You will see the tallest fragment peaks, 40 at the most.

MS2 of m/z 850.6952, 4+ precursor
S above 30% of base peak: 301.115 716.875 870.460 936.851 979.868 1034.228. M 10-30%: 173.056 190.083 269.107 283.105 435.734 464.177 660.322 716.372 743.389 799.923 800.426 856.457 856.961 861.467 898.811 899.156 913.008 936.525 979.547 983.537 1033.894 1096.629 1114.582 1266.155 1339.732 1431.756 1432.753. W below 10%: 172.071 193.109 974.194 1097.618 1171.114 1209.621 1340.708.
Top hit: N[Deamidated]GQYELIIQLHEKEQHVQDIIPINSHFR (75%); something unlisted (25%)
Fragment matches:
m/z 870.460: y7+
m/z 1034.228: y25+++ iso1
m/z 301.115: b3+
m/z 936.851: y23+++ iso1
m/z 435.734: y7++
m/z 1033.894: y25+++
m/z 979.547: y24+++
m/z 283.105: b3-H2O+
m/z 936.525: y23+++
m/z 660.322: y5+
m/z 173.056: b2+
m/z 983.537: y8+
m/z 1096.629: y9+
m/z 464.177: b4+
m/z 898.811: y22+++
m/z 1339.732: y11+

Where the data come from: The analysed material came from Homo sapiens. Digest: trypsin. The fragments were produced by HCD.